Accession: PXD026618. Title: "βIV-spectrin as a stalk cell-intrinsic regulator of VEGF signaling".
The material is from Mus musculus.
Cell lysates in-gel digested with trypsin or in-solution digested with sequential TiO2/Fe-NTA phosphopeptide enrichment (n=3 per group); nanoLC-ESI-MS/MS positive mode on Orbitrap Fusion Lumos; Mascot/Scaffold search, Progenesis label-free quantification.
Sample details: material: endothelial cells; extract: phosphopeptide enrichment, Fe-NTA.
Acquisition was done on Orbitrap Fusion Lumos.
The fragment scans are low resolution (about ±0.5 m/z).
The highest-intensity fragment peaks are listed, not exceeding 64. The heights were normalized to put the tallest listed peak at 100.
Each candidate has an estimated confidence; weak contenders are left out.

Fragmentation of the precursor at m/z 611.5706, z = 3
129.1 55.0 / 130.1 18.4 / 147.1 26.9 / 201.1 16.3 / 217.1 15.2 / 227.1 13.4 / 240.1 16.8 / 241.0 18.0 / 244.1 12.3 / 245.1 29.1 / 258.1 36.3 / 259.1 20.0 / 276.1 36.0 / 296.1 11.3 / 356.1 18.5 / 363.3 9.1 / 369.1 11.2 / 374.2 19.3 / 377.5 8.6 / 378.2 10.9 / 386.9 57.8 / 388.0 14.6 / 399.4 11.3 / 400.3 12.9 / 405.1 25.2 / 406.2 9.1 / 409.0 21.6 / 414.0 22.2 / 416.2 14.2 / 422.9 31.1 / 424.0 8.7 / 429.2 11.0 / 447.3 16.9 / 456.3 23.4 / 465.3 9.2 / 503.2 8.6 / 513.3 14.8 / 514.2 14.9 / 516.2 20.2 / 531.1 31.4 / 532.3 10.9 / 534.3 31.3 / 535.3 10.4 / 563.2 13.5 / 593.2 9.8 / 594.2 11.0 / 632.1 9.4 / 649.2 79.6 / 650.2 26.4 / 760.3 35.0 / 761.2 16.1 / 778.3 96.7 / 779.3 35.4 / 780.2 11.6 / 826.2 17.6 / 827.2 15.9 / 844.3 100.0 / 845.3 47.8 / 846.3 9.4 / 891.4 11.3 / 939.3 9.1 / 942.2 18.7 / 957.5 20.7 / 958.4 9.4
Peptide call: KASEDES[Phospho]DLEDEEEK (toss-up, 60%) or KAS[Phospho]EDESDLEDEEEK (toss-up, 40%)
Too few site-determining ions to place the modification firmly.
Source protein: DNA replication licensing factor MCM3 (Mcm3, P25206) | Residues: 666-680 | Taxon: Mus musculus | Observed mass: 1831.690 Da
Peak identities for the first candidate:
| m/z | ion |
|---|---|
| 147.1 | y1 +K |
| 276.1 | y2 +E |
| 405.1 | y3 +E |
| 534.3 | y4 +E |
| 649.2 | y5 +D |
| 778.3 | y6 +E |
| 891.4 | y7 +L |
| 416.2 | b4 |
| 531.1 | b5 +D |
| 942.2 | b8 +ES[Phospho]D |
| 129.1 | y1-18 |
| 258.1 | y2-18 |
| 516.2 | y4-18 |
| 760.3 | y6-18 |
| 422.9 | b8-98(2+) |
| 503.2 | a5 |
| 406.2 | y3 isotope |
| 535.3 | y4 isotope |